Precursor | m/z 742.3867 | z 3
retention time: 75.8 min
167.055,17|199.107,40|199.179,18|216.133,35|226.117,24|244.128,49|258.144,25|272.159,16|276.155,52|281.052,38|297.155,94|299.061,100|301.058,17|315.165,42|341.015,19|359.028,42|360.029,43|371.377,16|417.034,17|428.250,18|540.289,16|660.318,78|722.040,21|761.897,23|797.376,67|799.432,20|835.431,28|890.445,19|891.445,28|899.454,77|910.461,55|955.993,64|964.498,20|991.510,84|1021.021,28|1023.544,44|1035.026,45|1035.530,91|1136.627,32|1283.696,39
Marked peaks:
- 297.16: b3-H2O
- 1035.53: y18^2+ iso1
- 991.51: y17^2+
- 660.32: y6
- 899.45: y15^2+
- 797.38: y7
- 955.99: y16^2+
- 910.46: y8
- 276.16: y2
- 244.13: b2
- 1035.03: y18^2+
- 1023.54: y9
- 315.17: b3
- 199.11: internal-PT
- 1283.70: y11
- 216.13: a2
- 1136.63: y10
- 258.14: y2-H2O
- 226.12: b2-H2O
- 761.90: y13-NH3^2+
- 890.45: y15-H2O^2+
- 428.25: b4
- 272.16: internal-SAL
First choice: (+57.02)-VSALEEQQFLIIHPTADEK
Certainty: high
PTMs: carbamidomethylation on the N-terminus
Elemental formula: C99H157N25O33
Precursor error: +0.3 ppm
Intensity explained: 69%
Residues whose order the peaks leave open: E5-Q8, P14-D17, E18-K19

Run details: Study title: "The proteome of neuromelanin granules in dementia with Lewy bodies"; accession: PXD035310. The sample under study is from Homo sapiens. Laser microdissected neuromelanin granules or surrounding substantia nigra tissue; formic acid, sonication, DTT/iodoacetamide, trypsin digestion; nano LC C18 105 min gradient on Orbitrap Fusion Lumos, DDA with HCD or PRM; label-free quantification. Protease used: trypsin. Spectra were recorded on Orbitrap Fusion Lumos using HCD fragmentation.